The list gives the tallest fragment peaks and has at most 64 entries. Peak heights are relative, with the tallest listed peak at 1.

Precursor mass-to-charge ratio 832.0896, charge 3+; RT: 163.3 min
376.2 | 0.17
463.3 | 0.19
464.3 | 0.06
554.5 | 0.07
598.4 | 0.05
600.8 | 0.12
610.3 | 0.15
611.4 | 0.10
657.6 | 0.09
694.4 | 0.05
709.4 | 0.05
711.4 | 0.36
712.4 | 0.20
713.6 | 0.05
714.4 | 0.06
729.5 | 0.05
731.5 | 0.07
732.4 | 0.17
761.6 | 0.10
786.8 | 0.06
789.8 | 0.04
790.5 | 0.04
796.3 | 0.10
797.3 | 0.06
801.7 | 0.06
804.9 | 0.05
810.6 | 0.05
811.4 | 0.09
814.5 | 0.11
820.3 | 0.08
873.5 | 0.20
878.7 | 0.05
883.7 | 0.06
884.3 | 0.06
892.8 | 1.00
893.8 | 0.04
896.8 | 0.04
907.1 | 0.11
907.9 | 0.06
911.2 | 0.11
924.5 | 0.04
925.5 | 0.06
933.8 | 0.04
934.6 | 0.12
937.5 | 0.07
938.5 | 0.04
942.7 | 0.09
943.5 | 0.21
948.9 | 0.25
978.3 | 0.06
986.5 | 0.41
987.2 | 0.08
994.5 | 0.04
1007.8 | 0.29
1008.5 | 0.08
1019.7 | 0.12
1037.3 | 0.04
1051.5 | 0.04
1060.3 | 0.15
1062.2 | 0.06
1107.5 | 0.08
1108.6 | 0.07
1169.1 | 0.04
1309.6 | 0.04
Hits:
1) [TMT6plex]-SSGTFLS[Formyl]GLSDC[Carbamidomethyl]TNVTFSK[TMT6plex] [65%]
2) [TMT6plex]-S[Formyl]SGTFLSGLSDC[Carbamidomethyl]TNVTFSK[TMT6plex] [5%]
3) [TMT6plex]-SS[Formyl]GTFLSGLSDC[Carbamidomethyl]TNVTFSK[TMT6plex] [5%]
The peaks do not settle the modification site.
Neutral mass: 2493.247 Da
Ion assignments under the best match: {"y_1": 376.2, "y_2": 463.3, "y_2 isotope": 464.3, "b_9++": 554.5, "y_3": 610.3, "b_5": 709.4, "y_4": 711.4, "y_4 isotope": 712.4, "y_5": 810.6, "b_15++": 892.8, "y_6": 924.5, "b_7": 937.5, "b_7 isotope": 938.5, "b_8": 994.5, "b_18++": 1060.3, "b_9": 1107.5, "b_9 isotope": 1108.6, "b_11": 1309.6}

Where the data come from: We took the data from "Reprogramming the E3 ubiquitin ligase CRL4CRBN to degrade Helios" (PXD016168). Sample: Homo sapiens. Digestion of the proteins employed trypsin. The spectra come from Orbitrap Fusion Lumos, and fragmentation was by CID. Fragment m/z values are accurate only to about 0.5.